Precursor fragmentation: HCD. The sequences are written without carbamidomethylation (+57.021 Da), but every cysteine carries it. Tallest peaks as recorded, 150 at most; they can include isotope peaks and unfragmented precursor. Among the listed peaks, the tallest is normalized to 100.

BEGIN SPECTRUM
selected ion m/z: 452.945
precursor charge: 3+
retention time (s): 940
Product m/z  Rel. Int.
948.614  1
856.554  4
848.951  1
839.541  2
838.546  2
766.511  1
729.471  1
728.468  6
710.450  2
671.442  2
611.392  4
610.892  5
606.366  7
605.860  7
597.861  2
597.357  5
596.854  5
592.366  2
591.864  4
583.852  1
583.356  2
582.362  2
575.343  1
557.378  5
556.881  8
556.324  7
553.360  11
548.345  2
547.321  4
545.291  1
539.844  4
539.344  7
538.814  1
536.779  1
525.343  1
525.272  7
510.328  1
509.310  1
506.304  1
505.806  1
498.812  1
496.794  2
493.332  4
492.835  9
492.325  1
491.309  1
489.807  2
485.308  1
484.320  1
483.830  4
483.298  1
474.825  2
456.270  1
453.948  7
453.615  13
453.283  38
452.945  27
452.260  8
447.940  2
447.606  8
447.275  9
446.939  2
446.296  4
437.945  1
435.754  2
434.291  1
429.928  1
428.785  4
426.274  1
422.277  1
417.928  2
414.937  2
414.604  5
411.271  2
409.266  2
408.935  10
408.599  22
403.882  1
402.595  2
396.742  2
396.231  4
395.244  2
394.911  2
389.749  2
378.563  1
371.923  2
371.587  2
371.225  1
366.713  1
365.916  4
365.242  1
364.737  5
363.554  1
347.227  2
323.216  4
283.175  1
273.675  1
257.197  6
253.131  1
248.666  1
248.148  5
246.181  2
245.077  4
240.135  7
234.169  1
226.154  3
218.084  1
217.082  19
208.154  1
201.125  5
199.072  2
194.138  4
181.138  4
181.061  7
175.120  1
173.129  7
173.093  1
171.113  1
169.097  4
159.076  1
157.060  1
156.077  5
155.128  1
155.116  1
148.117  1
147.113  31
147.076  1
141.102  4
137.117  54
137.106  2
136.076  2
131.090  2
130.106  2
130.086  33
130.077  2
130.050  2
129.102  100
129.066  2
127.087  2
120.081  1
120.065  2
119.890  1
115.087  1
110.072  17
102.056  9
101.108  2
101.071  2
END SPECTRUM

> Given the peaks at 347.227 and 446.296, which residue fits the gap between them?
gap=99.069; residue=valine (V); residue mass=99.068

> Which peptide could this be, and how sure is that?
#1 DEKKKGPKVTVK: 0.99

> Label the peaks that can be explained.
ion	m/z
y1-H2O	129.102
p+++ M+1	453.283
y1-NH3	130.086
y1	147.113
p+++	452.945
a2	217.082
p+++ M+2	453.615
imm E	102.056
p-NH3+++	447.275
y9++	492.835
y10++	556.881
p-NH3+++ M+1	447.606
p+++ M+3	453.948
b10++	556.324
b11++	605.860
b11++ M+1	606.366
y7	728.468
y11+++	414.604
y10++ M+1	557.378
b11-H2O++	596.854
y7++	364.737
b11-H2O++ M+1	597.357
y9++ M+1	493.332
y4	446.296
b2	245.077
y8++	428.785
b10-H2O++	547.321
y8	856.554
y9-H2O++	483.830
y7-H2O	710.450
p-H2O+++	446.939
y10+++	371.587
b11-H2O++ M+2	597.861
y10+++ M+1	371.923
imm K	101.108
y1-NH3 M+1	131.090
p-NH3+++ M+2	447.940
y11+++ M+1	414.937
b9-H2O++	496.794
y3	347.227
y2	246.181
y8-H2O	838.546
internal KKGP	411.271
y6	671.442
y1 M+1	148.117
b9++ M+1	506.304
internal PKVTV	525.343
y9-NH3++	484.320
b8++	456.270
internal PKVT	426.274
internal KGP	283.175
y7++ M+1	365.242
y7 M+1	729.471
b9++	505.806
a2 M+1	218.084